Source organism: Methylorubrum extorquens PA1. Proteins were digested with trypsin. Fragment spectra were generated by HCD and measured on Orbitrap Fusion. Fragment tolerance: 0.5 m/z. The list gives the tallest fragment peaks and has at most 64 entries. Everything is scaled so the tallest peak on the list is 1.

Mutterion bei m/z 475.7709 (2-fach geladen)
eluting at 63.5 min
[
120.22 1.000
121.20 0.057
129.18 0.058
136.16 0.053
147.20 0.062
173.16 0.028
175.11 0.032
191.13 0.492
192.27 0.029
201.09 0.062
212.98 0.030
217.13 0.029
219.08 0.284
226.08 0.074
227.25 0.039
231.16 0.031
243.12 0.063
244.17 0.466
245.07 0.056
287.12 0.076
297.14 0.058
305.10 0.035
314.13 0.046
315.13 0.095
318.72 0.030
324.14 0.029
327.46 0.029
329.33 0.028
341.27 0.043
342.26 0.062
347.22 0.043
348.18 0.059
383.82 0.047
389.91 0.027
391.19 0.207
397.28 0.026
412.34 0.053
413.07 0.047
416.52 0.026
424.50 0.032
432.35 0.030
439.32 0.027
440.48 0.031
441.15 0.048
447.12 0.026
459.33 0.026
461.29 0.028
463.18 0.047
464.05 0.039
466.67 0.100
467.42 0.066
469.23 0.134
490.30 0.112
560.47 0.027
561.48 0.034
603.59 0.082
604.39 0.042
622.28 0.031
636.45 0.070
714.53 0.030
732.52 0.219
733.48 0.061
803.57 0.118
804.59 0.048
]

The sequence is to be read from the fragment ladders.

Precursor m/z 475.7709, charge 2+, neutral mass 949.527 Da.

y ladder as read from the C-terminus, with water plus a proton (19.018) as the base:
y1 147.20: +128.18 = K/Q
y2 244.17: +96.97 = P
y3 391.19: +147.02 = F
y4 490.30: +99.11 = V
y5 603.59: +113.29 = L/I
y6 732.52: +128.93 = E
y7 803.57: +71.05 = A
Difference between MH+ and the last y ion: 146.96 = F

In the b series, reading runs from the N-terminus and begins at a proton (1.007):
b2 219.08: +218.07 = a gap consistent with A + F, or A + M(+15.99), or M + S
b3 348.18: +129.10 = E
b4 461.29: +113.11 = L/I
b5 560.47: +99.18 = V
How far from the last b ion to MH+ minus water? 372.05 = perhaps W + W

The matching peptide is FAELVFPK; 949.527 Da is its calculated mass. These steps cannot tell L from I or K from Q.

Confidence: 0.99
Fragment ions: 147.20 [y1], 191.13 [a2], 201.09 [b2-18], 219.08 [b2], 244.17 [y2], 348.18 [b3], 391.19 [y3], 461.29 [b4], 466.67 [precursor-18(2+)], 490.30 [y4], 560.47 [b5], 603.59 [y5], 604.39 [y5 M+1], 714.53 [y6-18], 732.52 [y6], 733.48 [y6 M+1], 803.57 [y7]